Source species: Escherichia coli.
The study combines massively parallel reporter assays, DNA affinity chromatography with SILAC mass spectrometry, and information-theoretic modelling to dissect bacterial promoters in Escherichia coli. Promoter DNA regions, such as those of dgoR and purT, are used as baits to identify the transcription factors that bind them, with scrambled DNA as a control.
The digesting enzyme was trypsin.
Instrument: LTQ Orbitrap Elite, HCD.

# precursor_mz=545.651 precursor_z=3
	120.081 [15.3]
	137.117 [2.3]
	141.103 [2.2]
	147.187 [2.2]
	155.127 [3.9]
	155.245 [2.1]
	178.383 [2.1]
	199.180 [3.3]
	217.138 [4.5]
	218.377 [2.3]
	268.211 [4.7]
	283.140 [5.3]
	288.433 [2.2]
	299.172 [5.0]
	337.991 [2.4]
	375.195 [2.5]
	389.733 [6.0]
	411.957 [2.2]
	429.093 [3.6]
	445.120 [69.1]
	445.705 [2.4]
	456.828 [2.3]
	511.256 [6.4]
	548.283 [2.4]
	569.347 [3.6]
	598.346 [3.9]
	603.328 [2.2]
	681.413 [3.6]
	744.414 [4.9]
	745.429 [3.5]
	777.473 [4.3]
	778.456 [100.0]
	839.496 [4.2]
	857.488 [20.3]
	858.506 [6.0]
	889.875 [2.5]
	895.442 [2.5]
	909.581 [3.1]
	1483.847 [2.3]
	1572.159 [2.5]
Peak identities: 155.127: y(1) +K[+8.0142], 268.211: y(2) +L, 681.413: y(6), 778.456: y(7) +P, 389.733: y(7)++, 299.172: b(3) +IQG, 744.414: b(8), 857.488: b(9) +I, 137.117: y(1)-H2O, 283.140: int PAN, 511.256: int PANLD, 120.081: F immonium
Proposed sequence: IQGIGAGFIPANLDLK[+8.0142] - 90%
Chemical formula: C69[13C]6H123N17[15N]2O21
Monoisotopic mass: 1633.9283 Da
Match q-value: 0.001